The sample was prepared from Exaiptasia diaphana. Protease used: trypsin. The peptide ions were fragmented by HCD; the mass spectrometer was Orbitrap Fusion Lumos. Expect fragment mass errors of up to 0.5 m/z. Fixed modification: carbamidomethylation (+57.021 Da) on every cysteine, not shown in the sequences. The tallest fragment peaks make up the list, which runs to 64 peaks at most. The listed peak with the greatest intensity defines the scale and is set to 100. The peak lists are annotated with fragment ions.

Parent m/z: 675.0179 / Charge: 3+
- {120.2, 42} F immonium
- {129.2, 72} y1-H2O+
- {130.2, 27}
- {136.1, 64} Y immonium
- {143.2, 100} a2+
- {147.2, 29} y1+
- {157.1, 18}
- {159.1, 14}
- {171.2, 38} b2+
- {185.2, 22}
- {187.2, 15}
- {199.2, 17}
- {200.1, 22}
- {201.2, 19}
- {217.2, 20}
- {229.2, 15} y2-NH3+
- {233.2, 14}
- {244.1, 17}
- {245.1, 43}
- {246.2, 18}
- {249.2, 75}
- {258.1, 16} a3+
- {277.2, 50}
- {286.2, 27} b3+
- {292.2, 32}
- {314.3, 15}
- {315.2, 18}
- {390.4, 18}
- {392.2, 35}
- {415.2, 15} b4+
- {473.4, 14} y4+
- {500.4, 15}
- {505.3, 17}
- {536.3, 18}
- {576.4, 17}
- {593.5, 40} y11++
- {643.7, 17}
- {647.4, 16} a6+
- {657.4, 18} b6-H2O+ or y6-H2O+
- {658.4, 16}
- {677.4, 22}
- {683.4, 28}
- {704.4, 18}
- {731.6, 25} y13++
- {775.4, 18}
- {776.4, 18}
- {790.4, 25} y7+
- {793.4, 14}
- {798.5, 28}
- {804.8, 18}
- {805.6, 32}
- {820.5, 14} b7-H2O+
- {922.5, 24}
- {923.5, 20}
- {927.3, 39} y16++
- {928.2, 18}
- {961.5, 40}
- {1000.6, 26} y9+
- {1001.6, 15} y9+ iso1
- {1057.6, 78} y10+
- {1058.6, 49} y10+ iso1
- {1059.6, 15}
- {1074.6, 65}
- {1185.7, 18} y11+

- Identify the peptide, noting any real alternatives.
  GLDEFIYKGPLDSDNLVK (prob. 99%)

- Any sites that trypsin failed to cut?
  Yes: after K8 (1 in all).